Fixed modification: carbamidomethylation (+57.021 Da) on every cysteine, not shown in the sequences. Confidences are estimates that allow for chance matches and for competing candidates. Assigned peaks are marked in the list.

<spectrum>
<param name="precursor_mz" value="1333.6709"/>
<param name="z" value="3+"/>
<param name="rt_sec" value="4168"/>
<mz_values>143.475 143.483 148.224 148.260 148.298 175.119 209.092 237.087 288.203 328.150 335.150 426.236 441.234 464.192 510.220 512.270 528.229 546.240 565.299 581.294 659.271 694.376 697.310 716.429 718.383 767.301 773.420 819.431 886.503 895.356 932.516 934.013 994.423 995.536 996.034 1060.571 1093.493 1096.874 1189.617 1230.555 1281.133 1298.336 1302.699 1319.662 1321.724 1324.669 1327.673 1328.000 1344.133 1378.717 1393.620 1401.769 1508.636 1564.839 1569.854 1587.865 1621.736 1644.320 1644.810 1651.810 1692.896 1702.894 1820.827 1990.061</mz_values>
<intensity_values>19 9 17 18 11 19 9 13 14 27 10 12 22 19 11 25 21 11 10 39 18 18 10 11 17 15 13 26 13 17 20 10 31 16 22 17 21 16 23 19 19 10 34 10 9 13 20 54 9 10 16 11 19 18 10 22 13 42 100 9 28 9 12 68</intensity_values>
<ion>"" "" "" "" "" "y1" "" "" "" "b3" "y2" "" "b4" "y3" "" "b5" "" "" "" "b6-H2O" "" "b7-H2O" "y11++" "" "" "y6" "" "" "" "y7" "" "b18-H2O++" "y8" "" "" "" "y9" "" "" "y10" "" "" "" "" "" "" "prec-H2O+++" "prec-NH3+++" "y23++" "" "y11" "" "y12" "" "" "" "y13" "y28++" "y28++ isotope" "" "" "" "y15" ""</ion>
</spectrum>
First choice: (ac)-LGDLASIPIKFDTAISTVFFAQLDYHVVQTSDECR
Match probability: 85%
Modifications: acetylation on the N-terminus
Chemical formula: C180H276N44O57S
Precursor mass error: +3.4 ppm
Share of listed intensity explained: 47%
Backbone bonds with an ion: 17 of 34
Species: Caenorhabditis elegans
Precursor neutral mass: 3997.991 Da
Residues whose order the peaks leave open: L1-D3, S6-I7, P8-D12, T13-F20, A21-Q22, T30-D32

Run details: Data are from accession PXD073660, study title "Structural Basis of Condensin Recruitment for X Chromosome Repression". In terms of species, the sample is from Caenorhabditis elegans. Sample conditions: treatment: BS3 cross-linking; dose: 0.5 mM BS3; extract: in-gel trypsin digest of cross-linked bands. Peptides were produced with trypsin as the protease. Spectrometer: Orbitrap Ascend.